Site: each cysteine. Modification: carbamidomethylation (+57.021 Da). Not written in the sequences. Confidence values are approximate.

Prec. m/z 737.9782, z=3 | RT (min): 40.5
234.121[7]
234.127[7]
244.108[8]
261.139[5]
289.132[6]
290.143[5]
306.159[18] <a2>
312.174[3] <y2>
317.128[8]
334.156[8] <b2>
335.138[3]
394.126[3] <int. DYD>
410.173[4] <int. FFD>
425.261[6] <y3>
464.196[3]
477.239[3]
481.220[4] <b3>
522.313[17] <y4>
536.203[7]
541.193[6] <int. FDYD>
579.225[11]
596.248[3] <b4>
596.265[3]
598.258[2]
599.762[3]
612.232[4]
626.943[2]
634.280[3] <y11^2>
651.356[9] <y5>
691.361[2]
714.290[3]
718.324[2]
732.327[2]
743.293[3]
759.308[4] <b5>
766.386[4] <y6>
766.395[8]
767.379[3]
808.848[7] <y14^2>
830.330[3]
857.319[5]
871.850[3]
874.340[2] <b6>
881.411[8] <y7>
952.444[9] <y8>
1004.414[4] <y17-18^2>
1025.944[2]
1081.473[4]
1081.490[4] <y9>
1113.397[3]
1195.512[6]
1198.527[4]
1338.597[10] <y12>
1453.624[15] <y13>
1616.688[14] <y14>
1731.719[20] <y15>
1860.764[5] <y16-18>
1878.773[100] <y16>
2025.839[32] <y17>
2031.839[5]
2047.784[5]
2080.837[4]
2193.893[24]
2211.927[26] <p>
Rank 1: WFFDYDAADEADDEPLHR
Conf.: very strong, 99%
Elemental formula: C100H130N24O34 | Theoretical neutral mass: 2210.9181 Da | Matched intensity: 66% | Backbone bonds with an ion: 15 of 17 | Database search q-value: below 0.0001 | Taxon: Caulobacter vibrioides | Measured neutral mass: 2210.913 Da

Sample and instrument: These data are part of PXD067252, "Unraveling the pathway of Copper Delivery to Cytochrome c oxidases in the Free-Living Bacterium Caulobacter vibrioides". Organism of origin: Caulobacter vibrioides NA1000. Sample conditions: strain: NA1000; material: whole cells. Enzyme: trypsin. Data were collected on timsTOF Pro.